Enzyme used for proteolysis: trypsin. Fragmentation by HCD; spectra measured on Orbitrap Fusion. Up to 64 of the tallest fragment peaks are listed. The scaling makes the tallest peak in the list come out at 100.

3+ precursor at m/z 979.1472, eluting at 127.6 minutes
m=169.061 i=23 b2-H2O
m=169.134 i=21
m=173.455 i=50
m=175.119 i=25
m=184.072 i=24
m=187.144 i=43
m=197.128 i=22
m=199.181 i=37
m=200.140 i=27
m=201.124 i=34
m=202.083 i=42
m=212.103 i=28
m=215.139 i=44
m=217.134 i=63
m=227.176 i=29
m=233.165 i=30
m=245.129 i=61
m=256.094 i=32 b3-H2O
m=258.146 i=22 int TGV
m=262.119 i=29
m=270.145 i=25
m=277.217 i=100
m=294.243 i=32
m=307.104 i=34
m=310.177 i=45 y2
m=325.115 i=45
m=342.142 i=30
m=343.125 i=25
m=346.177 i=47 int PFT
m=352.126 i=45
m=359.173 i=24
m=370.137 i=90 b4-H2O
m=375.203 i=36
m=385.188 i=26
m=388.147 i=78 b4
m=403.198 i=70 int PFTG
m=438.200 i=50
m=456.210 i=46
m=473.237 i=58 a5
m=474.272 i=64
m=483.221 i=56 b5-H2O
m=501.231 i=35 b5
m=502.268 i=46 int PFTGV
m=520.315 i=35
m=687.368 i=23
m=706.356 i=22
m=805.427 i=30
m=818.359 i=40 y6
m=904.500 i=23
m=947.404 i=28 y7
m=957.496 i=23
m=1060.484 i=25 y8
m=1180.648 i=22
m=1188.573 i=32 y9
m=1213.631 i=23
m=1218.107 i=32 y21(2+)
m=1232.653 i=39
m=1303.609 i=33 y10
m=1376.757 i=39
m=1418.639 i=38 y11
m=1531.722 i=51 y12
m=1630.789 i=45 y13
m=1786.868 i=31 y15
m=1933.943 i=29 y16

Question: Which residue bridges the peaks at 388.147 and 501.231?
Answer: Taking the difference yields 113.084, in agreement with leucine or isoleucine (L/I), residue mass 113.084.

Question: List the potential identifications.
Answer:
1) EGSNIPFTGVFGVVIDDKIESYEEYK (99%)

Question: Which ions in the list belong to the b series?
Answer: b4 and b5.

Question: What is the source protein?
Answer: MORN repeat protein (HMPREF0397_0542, D5RBF7), residues 94 to 119.